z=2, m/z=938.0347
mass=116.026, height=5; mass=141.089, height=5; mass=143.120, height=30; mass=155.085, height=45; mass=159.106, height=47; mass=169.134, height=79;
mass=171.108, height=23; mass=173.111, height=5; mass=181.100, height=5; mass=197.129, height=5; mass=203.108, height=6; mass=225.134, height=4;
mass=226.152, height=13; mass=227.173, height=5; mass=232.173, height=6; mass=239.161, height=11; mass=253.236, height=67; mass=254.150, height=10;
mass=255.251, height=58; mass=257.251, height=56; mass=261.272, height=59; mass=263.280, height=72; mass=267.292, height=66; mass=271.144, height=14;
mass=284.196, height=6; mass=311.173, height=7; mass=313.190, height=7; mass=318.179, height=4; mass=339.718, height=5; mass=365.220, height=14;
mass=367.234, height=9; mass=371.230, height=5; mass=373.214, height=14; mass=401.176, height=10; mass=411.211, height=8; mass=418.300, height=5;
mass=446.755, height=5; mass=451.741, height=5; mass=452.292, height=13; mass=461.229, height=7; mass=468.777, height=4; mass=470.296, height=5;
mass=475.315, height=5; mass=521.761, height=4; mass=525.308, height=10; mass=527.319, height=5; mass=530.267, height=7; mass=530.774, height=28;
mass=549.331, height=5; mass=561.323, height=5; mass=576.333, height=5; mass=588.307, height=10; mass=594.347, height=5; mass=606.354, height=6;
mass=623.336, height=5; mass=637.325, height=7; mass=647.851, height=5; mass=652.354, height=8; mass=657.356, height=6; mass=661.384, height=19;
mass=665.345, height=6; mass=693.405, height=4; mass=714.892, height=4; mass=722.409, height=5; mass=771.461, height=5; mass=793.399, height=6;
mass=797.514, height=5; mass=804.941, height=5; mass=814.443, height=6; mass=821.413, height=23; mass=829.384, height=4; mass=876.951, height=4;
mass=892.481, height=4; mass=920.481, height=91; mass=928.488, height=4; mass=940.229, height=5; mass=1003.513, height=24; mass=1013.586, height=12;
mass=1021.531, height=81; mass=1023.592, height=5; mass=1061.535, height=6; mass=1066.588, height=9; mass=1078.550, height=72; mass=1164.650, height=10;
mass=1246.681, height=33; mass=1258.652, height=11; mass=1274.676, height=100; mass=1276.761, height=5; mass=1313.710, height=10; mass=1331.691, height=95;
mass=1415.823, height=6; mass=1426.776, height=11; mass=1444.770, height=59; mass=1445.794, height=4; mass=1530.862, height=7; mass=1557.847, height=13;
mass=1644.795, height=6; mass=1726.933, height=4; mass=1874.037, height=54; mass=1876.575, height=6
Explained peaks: y8 = 797.51, b1 = 418.30, b2 = 475.32, b4 = 661.38, b5 = 821.41, b6 = 920.48, b7 = 1021.53, b8 = 1078.55, b10 = 1274.68, b11 = 1331.69, b12 = 1444.77, b13 = 1557.85, b7-18 = 1003.51, b12-18 = 1426.78, a6 = 892.48, a10 = 1246.68, internal GPV = 254.15, internal GLL = 284.20, internal GPVG = 311.17, internal PVGL = 367.23, internal GLLS = 371.23
Sequences that fit:
  [+304.2071]-LGGEC[+57.0215]VTGPVGLLSVL (confident)
Mods: a TMTpro tag on the N-terminus and carbamidomethylation on C5 | Formula: C77[13C]7H144N18[15N]2O25S | Backbone bonds with an ion: 11 of 15 | Termini: one end was not made by the enzyme | Order not fixed by the main ion series: G3-E4, P9-V10, S14-L16

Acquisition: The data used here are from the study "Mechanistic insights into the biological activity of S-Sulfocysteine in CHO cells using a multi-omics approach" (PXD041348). Species of origin: Cricetulus griseus. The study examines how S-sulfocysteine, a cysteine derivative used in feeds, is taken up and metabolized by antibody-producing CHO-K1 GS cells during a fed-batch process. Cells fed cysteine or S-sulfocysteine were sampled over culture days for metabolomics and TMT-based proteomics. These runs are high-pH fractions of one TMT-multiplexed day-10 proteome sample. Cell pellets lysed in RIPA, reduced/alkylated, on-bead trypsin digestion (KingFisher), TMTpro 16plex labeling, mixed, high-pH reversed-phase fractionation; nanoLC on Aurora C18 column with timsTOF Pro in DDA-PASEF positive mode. Conditions of this sample: run type: fraction series; strain: CHO-K1 GS; material: cells; extract: tryptic peptides, high pH reversed-phase fraction; fraction: fraction 3. Enzyme used for proteolysis: trypsin. Instrument for these spectra: timsTOF Pro.